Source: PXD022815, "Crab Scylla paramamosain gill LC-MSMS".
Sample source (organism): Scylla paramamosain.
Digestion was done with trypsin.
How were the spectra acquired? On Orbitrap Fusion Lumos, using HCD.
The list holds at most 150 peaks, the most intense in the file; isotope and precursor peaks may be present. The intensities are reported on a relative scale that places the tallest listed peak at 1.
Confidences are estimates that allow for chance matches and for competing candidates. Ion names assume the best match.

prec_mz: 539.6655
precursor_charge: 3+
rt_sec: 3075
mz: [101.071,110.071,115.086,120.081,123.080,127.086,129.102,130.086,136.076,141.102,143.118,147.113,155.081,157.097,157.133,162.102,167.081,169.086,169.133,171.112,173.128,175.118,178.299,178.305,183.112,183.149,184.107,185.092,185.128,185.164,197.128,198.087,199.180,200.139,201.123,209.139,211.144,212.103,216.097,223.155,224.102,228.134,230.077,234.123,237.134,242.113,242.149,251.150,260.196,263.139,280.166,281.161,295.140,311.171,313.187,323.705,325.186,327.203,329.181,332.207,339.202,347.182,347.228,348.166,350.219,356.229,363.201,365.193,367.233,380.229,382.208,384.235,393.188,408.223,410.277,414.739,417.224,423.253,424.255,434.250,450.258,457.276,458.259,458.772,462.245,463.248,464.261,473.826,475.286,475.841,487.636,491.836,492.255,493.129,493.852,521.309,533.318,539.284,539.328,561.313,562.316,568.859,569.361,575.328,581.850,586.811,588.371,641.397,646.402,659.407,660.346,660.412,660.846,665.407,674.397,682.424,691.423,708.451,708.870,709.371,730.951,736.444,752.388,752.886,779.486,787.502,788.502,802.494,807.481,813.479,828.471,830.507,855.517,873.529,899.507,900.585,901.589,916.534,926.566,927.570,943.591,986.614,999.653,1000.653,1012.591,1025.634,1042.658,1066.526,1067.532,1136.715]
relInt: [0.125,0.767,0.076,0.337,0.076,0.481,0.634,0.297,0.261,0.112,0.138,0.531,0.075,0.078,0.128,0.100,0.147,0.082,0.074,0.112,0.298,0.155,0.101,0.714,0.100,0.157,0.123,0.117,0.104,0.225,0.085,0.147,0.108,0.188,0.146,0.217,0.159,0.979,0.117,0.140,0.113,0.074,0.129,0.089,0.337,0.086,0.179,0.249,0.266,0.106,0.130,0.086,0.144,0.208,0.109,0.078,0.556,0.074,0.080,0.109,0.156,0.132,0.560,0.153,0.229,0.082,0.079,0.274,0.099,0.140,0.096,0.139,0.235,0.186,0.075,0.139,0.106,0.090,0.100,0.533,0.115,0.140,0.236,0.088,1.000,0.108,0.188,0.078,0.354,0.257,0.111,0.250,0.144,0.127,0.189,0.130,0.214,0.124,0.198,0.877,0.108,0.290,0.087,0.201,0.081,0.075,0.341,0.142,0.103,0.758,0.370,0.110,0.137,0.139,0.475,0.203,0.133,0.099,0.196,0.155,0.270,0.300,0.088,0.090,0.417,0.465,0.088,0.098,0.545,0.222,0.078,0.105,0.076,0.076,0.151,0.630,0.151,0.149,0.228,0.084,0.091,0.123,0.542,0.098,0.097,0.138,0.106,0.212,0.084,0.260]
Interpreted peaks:
147.113,y1
260.196,y2
347.228,y3
475.286,y4
588.371,y5
659.407,y6
787.502,y7
900.585,y8
999.653,y9
1136.715,y10
568.859,y10^2
682.424,y12^2
730.951,y13^2
487.636,y13^3
157.097,b1
130.086,y1-NH3
457.276,y4-H2O
458.259,y4-NH3
641.397,y6-H2O
1012.591,b9-NH3
129.102,a1
311.171,LQS-H2O internal
313.187,ALQ internal
325.186,PNL internal
329.181,LQS internal
350.219,LHV internal
365.193,NLH internal
462.245,PNLH internal
464.261,NLHV internal
561.313,PNLHV internal
674.397,PNLHVI internal
101.071,imm(Q)
110.071,imm(H)
463.248,PNLH internal M+1
562.316,PNLHV internal M+1
569.361,y10^2 M+1
660.412,y6 M+1
788.502,y7 M+1
901.589,y8 M+1
1000.653,y9 M+1
Peptide call: [Carbamyl]-IPNLHVIKALQSLK [tentative] or IPNLHVIK[Carbamyl]ALQSLK [speculative]
The peaks do not settle the modification site.
Observed mass: 1615.975 Da